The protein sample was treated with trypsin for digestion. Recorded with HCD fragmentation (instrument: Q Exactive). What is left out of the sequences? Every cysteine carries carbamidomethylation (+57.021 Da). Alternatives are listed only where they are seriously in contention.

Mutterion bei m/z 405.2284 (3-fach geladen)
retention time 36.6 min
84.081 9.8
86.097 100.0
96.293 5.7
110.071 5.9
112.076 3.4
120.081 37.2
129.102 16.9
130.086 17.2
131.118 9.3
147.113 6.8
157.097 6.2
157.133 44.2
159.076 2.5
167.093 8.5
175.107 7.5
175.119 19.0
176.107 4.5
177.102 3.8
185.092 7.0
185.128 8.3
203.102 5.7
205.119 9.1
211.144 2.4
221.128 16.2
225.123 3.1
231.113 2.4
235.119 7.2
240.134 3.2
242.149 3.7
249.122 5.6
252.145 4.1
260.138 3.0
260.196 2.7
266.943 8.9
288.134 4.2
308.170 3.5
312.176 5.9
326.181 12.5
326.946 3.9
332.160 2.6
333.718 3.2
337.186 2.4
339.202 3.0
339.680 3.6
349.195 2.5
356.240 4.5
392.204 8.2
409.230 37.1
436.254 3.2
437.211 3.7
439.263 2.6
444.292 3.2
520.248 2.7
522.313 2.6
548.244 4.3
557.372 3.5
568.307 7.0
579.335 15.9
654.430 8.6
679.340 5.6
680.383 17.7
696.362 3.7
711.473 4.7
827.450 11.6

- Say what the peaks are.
  m/z 175.12: y1
m/z 312.18: y2
m/z 409.23: y3
m/z 205.12: y3(2+)
m/z 522.31: y4
m/z 579.34: y5
m/z 680.38: y6
m/z 827.45: y7
m/z 185.13: b2
m/z 392.20: y3-NH3
m/z 157.13: a2
m/z 159.08: TG internal
m/z 175.11: TT-CO internal
m/z 185.09: TT-H2O internal
m/z 203.10: TT internal
m/z 211.14: LP internal
m/z 221.13: TF-CO internal
m/z 231.11: TF-H2O internal
m/z 235.12: PH internal
m/z 249.12: TF internal
m/z 86.10: L/I immonium
m/z 110.07: H immonium
m/z 120.08: F immonium

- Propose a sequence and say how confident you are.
  * ALTTFTGLPHR (confident)